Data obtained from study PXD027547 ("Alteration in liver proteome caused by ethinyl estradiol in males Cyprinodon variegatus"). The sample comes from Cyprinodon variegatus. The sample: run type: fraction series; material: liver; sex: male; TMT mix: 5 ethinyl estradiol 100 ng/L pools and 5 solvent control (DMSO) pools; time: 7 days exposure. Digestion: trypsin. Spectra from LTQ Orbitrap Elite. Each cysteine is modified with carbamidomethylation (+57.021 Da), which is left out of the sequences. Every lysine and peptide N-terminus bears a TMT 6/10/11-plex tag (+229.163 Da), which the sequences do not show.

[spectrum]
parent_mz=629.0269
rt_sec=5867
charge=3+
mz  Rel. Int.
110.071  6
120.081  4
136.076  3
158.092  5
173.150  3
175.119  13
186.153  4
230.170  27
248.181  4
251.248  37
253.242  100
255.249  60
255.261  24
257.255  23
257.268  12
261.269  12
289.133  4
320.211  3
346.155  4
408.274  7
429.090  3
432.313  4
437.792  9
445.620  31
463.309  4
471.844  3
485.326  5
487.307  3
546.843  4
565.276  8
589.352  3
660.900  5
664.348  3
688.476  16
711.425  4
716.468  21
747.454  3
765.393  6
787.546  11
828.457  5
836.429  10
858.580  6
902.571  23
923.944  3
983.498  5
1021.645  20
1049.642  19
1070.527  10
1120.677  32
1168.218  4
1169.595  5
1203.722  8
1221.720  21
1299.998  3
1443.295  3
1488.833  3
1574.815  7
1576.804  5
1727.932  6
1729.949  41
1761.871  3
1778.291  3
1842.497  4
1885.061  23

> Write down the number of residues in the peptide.
Its length is 13 residues.

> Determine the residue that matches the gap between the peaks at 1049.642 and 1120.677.
The two peaks differ by 71.035; this matches alanine (A), residue mass 71.037.

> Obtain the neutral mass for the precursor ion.
The value is 1884.059 Da, the product of (m/z − 1.00728) and 3.

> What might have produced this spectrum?
1) KEVSFATVTTGMR [0.99]

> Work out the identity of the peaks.
b6 = 1120.677 | intact tag = 230.170 | b4 = 902.571 | prec = 1885.061 | b2 = 716.468 | b7 = 1221.720 | a5 = 1021.645 | b5 = 1049.642 | a2 = 688.476 | y1 = 175.119 | a3 = 787.546 | y10 = 1070.527 | y8 = 836.429 | b7-H2O = 1203.722 | y5 = 565.276 | b3²⁺ = 408.274 | y7 = 765.393 | y11 = 1169.595 | b8²⁺ = 660.900 | y9 = 983.498 | y1-NH3 = 158.092 | y3-NH3 = 346.155 | imm F = 120.081 | y2-NH3 = 289.133 | b9²⁺ = 711.425 | y6 = 664.348

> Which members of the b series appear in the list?
b2, b3, b4, b5, b6, b7, b8 and b9.